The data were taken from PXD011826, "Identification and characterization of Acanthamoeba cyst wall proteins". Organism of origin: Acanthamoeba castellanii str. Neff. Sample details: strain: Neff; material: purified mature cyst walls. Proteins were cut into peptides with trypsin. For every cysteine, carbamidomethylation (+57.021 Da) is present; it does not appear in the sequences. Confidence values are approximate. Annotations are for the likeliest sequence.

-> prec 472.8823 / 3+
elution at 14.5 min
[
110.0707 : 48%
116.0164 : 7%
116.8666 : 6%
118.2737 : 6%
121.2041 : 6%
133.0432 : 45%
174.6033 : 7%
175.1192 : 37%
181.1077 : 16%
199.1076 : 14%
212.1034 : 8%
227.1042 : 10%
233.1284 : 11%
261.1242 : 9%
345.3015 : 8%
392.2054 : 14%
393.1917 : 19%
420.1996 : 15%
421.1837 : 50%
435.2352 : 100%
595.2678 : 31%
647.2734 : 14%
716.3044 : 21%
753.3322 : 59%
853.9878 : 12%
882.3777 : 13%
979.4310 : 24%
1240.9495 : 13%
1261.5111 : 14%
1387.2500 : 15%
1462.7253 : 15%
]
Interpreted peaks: imm H (110.0707), imm C(cam) (133.0432), y1+ (175.1192), internal PE-CO (199.1076), b2-H2O+ (212.1034), internal PE (227.1042), internal PY-CO (233.1284), internal PY (261.1242), b4-H2O+ (420.1996), b4-NH3+ (421.1837), y3+ (435.2352), y4+ (595.2678), b6-NH3+ (647.2734), y6+ (753.3322), y7+ (882.3777), y8+ (979.4310)
Leading candidate: QTAHPESACPYR
Conf.: very high
Modifications: only the fixed ones
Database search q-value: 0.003
Protein match: Zinc finger protein (ACA1_066080, L8GXW3)
Protein positions: 221-232
Order not shown by the fragments: Q1-H4, S7-A8, P10-Y11